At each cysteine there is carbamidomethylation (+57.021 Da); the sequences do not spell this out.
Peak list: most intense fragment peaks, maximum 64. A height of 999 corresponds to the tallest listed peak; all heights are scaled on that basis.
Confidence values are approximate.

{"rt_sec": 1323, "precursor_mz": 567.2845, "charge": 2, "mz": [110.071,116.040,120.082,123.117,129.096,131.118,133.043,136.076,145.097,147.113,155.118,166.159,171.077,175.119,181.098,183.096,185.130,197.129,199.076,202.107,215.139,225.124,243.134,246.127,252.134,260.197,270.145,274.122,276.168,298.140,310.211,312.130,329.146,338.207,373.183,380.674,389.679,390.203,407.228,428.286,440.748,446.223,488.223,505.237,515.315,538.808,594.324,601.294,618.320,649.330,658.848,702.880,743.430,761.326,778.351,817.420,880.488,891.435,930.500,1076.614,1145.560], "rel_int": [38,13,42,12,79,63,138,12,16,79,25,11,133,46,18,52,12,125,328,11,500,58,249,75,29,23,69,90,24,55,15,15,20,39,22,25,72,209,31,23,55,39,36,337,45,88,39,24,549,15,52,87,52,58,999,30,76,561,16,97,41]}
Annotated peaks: {"y1+": 175.119, "y2+": 276.168, "y4+": 505.237, "y5+": 618.320, "y6+": 778.351, "y6++": 389.679, "y7+": 891.435, "y7++": 446.223, "b2+": 243.134, "y3-NH3+": 373.183, "y5-NH3+": 601.294, "y6-NH3+": 761.326, "y6-H2O++": 380.674, "b2-H2O+": 225.124, "b3-H2O+": 338.207, "a2+": 215.139, "internal-LC-CO": 246.127, "internal-LC": 274.122, "imm. C(cam)": 133.043}
Proposed peptide: ELLCLDNTR (high, 99%)
Modifications: only the fixed ones
Molecular formula: C46H80N14O17S
Theoretical neutral mass: 1132.5547 Da
Mass error: -0.2 ppm
Bond coverage: 6 of 8
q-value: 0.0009
Protein: Serotransferrin (TF, P02787)
Protein positions: 243-251
Taxon: Homo sapiens
Measured neutral mass: 1132.554 Da
Stretches of unproven order: E1-L2, D6-N7

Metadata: Sample from Homo sapiens. Sample details: material: amniotic fluid. Proteolysis was carried out with trypsin. Instrument = Orbitrap Exploris 480.